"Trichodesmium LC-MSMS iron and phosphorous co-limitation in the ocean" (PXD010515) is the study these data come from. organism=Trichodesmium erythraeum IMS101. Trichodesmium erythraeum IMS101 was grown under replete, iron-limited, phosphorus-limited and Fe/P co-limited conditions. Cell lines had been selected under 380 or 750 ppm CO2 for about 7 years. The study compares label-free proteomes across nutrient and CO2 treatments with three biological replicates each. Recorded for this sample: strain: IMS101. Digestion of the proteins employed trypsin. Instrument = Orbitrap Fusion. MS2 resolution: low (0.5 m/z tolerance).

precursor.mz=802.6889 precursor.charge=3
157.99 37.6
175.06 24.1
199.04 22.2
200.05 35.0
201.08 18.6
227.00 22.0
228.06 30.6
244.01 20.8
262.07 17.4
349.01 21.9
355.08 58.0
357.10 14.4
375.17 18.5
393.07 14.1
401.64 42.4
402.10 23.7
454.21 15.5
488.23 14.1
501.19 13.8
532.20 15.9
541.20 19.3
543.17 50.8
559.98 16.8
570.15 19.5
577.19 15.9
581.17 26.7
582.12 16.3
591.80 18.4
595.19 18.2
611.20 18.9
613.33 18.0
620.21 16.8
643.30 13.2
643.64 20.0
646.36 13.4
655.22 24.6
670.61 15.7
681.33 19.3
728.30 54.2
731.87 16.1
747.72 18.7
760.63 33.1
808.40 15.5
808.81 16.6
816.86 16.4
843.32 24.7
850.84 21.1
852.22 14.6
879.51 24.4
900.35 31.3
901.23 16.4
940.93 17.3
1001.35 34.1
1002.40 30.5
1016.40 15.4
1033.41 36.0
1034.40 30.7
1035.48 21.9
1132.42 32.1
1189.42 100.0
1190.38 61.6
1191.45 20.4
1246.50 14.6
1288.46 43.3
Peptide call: NAPEQVSNMM(ox)VGMTGDFYKDR
Probability: 0.45
Next best: NAPEQVSNM(ox)MVGMTGDFYKDR, 0.45
Same sequence; the site is what is uncertain.
Protein: Nitroreductase (Tery_2657, Q111H3) | Protein positions: 96-116 | Organism: Trichodesmium erythraeum | Neutral mass: 2405.045 Da
Fragment matches, taking the likeliest candidate:
- 1189.42: y10
- 1190.38: y10+i
- 728.30: y5
- 1288.46: y11
- 157.99: a2
- 1001.35: y8
- 1132.42: y9
- 900.35: y7
- 581.17: y4
- 843.32: y6
- 175.06: y1
- 611.20: a6
- 595.19: y10^2
- 559.98: b10^2
- 901.23: y7+i
- 501.19: y8^2